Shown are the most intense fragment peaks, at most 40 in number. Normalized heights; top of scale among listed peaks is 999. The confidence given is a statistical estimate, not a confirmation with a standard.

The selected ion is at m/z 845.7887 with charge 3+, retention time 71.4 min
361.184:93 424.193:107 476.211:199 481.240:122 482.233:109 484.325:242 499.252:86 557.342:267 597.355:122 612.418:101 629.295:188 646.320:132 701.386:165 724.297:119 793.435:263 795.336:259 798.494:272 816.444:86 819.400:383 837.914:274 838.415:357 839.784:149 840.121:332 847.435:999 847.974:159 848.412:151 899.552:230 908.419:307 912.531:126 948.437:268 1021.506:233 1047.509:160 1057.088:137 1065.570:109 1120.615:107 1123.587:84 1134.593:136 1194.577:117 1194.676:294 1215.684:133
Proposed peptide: ASHQNDAAIILWNTTTWKPIVR
Confidence: 0.99
Other possibilities: -
Elemental formula: C115H179N33O32; Mass error: +1.9 ppm; Share of listed intensity explained: 35%; Backbone bonds with an ion: 12 of 21; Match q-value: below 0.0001; Measured neutral mass: 2534.344 Da; Residues whose order the peaks leave open: A1-H3, N5-A7, N13-T15, P19-R22
Fragment matches: prec-17^3 = 840.121, b(9) = 908.419, y(6) = 798.494, b(8) = 795.336, y(4) = 484.325, b(10) = 1021.506, y(7) = 899.552, y(11)^2 = 701.386, prec-18^3 = 839.784, b(11) = 1134.593, y(10) = 1215.684, b(7) = 724.297, b(4) = 424.193, y(19)^2 = 1120.615, y(5) = 612.418

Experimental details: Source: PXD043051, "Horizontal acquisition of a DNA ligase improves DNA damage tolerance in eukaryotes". Sample from Adineta vaga. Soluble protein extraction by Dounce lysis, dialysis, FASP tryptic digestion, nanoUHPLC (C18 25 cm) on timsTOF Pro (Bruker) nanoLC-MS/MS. Recorded for this sample: material: whole animal soluble protein extract. The peptides result from digestion with trypsin. The peptides were measured on timsTOF Pro.